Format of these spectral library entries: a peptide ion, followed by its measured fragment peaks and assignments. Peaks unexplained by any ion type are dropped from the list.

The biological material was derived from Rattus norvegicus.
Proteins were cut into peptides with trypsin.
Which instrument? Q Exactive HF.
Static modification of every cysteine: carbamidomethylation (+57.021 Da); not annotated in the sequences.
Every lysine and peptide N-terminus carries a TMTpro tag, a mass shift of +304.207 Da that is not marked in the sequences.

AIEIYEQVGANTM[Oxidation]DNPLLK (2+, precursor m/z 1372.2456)
305.214 129 cleaved tag
348.257 78 a1
376.251 387 b1
451.320 733 y1
489.336 331 b2
564.404 417 y2
590.383 70 a3
618.378 792 b3
677.488 55 y3
703.468 115 a4
731.463 769 b4
774.541 999 y4
866.530 85 a5
888.584 417 y5
894.526 466 b5
995.575 57 a6
1003.611 120 y6
1023.569 565 b6
1086.649 82 y7-CH4SO
1123.632 95 a7
1151.627 682 b7
1187.700 76 y8-CH4SO
1222.702 60 a8
1250.696 610 b8
1301.739 85 y9-CH4SO
1307.718 208 b9
1365.738 73 y9
1378.755 203 b10
1429.798 202 y11-CH4SO
1493.797 247 y11
1528.866 59 y12-CH4SO
1592.855 78 y12
2743.488 230 precursor
Confidence in the match: confident

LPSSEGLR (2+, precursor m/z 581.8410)
158.092 44 y1-NH3
175.119 148 y1
271.176 16 y2-NH3
305.214 70 cleaved tag
328.198 22 y3-NH3
345.224 128 y3
390.304 77 a1
401.167 22 PSSE internal
418.298 216 b1
571.272 22 PSSEGL internal
602.383 22 b3
689.416 33 b4
727.374 18 y7-H2O
728.357 73 y7-NH3
745.384 310 y7
818.458 46 b5
875.479 90 b6
1162.675 999 precursor
Confidence in the match: confident

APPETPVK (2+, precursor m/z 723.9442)
305.215 120 cleaved tag
324.156 23 PPE internal
328.151 24 PET internal
348.257 138 a1
376.252 497 b1
425.203 52 PPET internal
451.320 162 y1
473.304 25 b2
487.796 25 y6++
621.325 46 PPETPV internal
647.442 336 y3
699.400 47 b4
748.490 120 y4
800.448 58 b5
877.533 38 y5
974.588 118 y6
996.571 26 b7
1053.629 40 y7-H2O
1071.638 999 y7
1446.884 330 precursor
Confidence in the match: confident

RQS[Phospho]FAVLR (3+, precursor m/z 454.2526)
112.087 78 imm(R-NH3)
120.081 999 imm(F)
158.092 93 y1-NH3
175.119 417 y1
231.161 89 b1++
271.176 83 y2-NH3
288.203 91 y2
305.215 89 cleaved tag
387.271 101 y3
458.308 222 y4
561.378 84 a2
605.377 184 y5
658.395 207 b3-H3PO4
674.397 188 y6-H3PO4
802.457 149 y7-H3PO4
805.463 78 b4-H3PO4
876.500 121 b5-H3PO4
975.569 120 b6-H3PO4
Confidence in the match: confident

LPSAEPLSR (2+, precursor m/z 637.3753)
175.119 183 y1
305.215 318 cleaved tag
390.304 189 a1
418.299 604 b1
455.261 95 y4-NH3
472.288 440 y4
673.421 64 b4
802.463 387 b5
839.426 60 y8-NH3
856.452 999 y8
Confidence in the match: fairly confident